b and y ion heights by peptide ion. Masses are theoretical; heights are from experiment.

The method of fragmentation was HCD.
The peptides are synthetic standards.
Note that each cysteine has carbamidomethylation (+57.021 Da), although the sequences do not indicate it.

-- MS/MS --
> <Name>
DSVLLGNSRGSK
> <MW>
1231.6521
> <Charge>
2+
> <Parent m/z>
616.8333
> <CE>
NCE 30
peak_mz  Int.  ion
147.113  3.0  y1
203.066  9.0  b2
291.166  2.0  y3
302.135  53.0  b3
409.728  9.0  y8²⁺
415.219  32.0  b4
466.270  29.0  y9²⁺
515.804  12.0  y10²⁺
528.303  4.0  b5
534.299  4.0  y5
559.320  14.0  y11²⁺
648.342  8.0  y6
705.364  100.0  y7
818.448  68.0  y8
931.532  38.0  y9
1030.600  3.0  y10
1086.554  3.0  b11

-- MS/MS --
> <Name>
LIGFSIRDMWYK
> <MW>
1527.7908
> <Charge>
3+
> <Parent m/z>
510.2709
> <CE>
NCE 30
peak_mz  Int.  ion
147.113  8.0  y1
227.175  6.0  b2
310.176  9.0  y2
496.255  2.0  y3
549.774  3.0  y8²⁺
623.308  4.0  y9²⁺
627.296  4.0  y4
651.819  100.0  y10²⁺
708.361  24.0  y11²⁺
1098.540  2.0  y8

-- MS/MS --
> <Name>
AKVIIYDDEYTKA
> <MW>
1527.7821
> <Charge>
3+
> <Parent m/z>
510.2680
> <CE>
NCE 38
peak_mz  Int.  ion
200.139  66.0  b2
218.150  100.0  y2
241.634  3.0  y4²⁺
299.208  57.0  b3
319.198  75.0  y3
412.292  98.0  b4
482.261  47.0  y4
525.376  51.0  b5
611.304  17.0  y5
726.330  21.0  y6
803.466  5.0  b7
841.357  21.0  y7
918.493  4.0  b8
1004.421  8.0  y8